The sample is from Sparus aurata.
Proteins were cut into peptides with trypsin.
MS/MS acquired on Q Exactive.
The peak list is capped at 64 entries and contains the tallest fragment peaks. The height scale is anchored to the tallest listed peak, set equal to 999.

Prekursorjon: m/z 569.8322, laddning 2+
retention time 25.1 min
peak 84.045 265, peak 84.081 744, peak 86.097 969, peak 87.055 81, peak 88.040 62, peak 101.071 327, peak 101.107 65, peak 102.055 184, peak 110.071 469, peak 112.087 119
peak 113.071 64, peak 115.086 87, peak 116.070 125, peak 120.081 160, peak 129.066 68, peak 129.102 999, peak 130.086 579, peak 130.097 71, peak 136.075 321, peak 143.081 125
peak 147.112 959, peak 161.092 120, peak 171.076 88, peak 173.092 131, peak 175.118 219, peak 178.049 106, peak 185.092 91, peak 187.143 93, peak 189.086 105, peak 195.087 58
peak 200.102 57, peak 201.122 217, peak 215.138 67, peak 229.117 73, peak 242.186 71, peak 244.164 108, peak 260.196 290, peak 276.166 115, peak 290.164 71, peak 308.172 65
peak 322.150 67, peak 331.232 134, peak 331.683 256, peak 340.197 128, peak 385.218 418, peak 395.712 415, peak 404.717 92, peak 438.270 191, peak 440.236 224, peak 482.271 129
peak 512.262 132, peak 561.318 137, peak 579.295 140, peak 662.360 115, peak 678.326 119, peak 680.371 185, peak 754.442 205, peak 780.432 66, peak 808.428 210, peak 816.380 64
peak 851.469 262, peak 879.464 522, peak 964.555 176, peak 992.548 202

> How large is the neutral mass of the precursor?
The neutral mass is 1137.650 Da, from (m/z − 1.00728) × 2.

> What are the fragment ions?
147.112: y1
260.196: y2
331.232: y3
754.442: y7
385.218: b3
482.271: b4
290.164: b5++
680.371: b6
808.428: b7
404.717: b7++
879.464: b8
440.236: b8++
992.548: b9
129.102: y1-H2O
130.086: y1-NH3
242.186: y2-H2O
662.360: b6-H2O
331.683: b6-H2O++
395.712: b7-H2O++
780.432: a7
851.469: a8
964.555: a9
561.318: p-NH3++
200.102: internal QA
201.122: internal VE-CO
229.117: internal VE
84.045: imm. E-H2O
84.081: imm. K-NH3
86.097: imm. L/I
101.071: imm. Q
101.107: imm. K
102.055: imm. E
112.087: imm. R-NH3

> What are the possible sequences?
RVEPPTQALK
Probability correct: 0.99

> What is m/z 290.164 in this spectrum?
m/z: 290.164 | Ion: b5++ | Description: the first 5 residues (RVEPP), charge 2+